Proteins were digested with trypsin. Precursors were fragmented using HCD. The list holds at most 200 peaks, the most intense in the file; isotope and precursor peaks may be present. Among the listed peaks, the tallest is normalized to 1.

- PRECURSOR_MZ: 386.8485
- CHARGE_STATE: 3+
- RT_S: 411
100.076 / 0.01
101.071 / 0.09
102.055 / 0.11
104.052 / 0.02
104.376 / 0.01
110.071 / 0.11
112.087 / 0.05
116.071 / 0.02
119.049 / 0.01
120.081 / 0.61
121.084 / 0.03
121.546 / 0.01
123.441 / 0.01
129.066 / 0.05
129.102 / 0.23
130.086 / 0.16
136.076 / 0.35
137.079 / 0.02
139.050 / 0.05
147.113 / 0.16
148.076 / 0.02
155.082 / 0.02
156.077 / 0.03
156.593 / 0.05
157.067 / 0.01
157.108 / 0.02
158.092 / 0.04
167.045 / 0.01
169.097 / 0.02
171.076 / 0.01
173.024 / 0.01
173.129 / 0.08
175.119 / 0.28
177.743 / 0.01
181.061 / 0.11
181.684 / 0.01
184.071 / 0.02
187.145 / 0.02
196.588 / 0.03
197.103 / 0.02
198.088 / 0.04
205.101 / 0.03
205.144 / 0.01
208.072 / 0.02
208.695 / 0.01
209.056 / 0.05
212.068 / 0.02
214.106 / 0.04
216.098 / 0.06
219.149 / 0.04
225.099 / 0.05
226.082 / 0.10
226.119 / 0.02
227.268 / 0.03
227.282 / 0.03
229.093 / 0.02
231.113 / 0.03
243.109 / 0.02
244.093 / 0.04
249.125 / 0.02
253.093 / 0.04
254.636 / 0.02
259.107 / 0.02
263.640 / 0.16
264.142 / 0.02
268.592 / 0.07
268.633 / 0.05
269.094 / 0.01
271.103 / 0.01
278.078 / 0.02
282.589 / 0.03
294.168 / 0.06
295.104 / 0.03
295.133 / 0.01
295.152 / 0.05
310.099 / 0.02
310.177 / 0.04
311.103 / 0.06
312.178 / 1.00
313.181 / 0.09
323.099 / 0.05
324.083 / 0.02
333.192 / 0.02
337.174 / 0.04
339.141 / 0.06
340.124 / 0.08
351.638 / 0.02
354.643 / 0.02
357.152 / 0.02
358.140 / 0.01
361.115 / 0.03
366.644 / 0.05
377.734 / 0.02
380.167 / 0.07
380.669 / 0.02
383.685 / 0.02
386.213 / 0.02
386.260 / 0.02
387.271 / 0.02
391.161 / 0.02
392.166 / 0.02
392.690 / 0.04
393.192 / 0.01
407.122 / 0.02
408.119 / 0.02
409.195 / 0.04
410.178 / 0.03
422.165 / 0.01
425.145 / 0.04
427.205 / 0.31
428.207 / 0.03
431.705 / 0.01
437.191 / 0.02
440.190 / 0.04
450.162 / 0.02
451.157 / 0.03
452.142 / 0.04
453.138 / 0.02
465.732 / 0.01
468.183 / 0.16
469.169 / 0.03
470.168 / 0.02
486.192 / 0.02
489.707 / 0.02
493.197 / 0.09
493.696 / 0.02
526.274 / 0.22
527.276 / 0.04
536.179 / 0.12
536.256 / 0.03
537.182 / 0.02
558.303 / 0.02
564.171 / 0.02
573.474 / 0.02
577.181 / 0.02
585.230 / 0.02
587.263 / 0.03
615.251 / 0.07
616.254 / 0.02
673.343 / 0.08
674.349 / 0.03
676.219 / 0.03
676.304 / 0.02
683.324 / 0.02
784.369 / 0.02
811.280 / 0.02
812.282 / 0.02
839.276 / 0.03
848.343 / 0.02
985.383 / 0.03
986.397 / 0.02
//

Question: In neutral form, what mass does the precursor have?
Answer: 1157.524 Da, obtained as 3 × (m/z − 1.00728).

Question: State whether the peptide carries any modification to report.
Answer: No.

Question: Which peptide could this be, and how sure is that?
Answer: QNNEFVDHR
Est. probability: 99%

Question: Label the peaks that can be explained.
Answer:
101.07	a1
102.06	imm E
110.07	imm H
112.09	imm R-NH3
120.08	imm F
121.08	imm F M+1
156.59	y2++
157.11	y1-H2O
158.09	y1-NH3
175.12	y1
205.10	y3-H2O++
214.11	y3++
216.10	NE-CO internal
225.10	b2-H2O
226.08	b2-NH3
229.09	NN internal
243.11	b2
244.09	NE internal
253.09	DH internal
254.64	y4-H2O++
263.64	y4++
264.14	y4++ M+1
294.17	y2-H2O
295.15	y2-NH3
312.18	y2
313.18	y2 M+1
337.17	y5++
339.14	b3-H2O
340.12	b3-NH3
357.15	b3
391.16	NEF internal
392.69	y6-H2O++
393.19	y6-H2O++ M+1
409.20	y3-H2O
410.18	y3-NH3
427.21	y3
428.21	y3 M+1
468.18	b4-H2O
469.17	b4-NH3
470.17	b4-NH3 M+1
486.19	b4
526.27	y4
527.28	y4 M+1
615.25	b5-H2O
616.25	b5-H2O M+1
673.34	y5
674.35	y5 M+1
784.37	y6-H2O

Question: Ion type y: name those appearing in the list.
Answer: y1, y2, y3, y4 and y5.

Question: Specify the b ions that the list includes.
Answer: b2, b3 and b4.